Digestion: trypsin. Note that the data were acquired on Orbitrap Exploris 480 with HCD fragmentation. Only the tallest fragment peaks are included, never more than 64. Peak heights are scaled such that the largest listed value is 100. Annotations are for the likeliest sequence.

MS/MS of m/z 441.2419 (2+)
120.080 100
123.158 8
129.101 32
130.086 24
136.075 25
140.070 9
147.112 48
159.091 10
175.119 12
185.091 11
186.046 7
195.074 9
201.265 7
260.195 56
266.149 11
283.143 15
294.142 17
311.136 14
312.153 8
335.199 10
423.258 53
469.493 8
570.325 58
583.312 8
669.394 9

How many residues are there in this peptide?
The peptide is 7 residues long.

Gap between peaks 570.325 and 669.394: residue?
Taking the difference yields 99.069, in agreement with valine (V), residue mass 99.068.

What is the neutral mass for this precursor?
The calculation (m/z − 1.00728) × 2 returns 880.469 Da.

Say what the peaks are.
y(1): 147.112
y(2): 260.195
y(3): 423.258
y(4): 570.325
y(5): 669.394
y(5)++: 335.199
b(3): 312.153
y(1)-H2O: 129.101
y(1)-NH3: 130.086
b(2)-H2O: 195.074
b(3)-H2O: 294.142
a(2): 185.091
FY-CO internal: 283.143
FY internal: 311.136
immonium F: 120.080
immonium Y: 136.075

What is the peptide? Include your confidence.
(pyro)-QTVFYLK, probability 0.99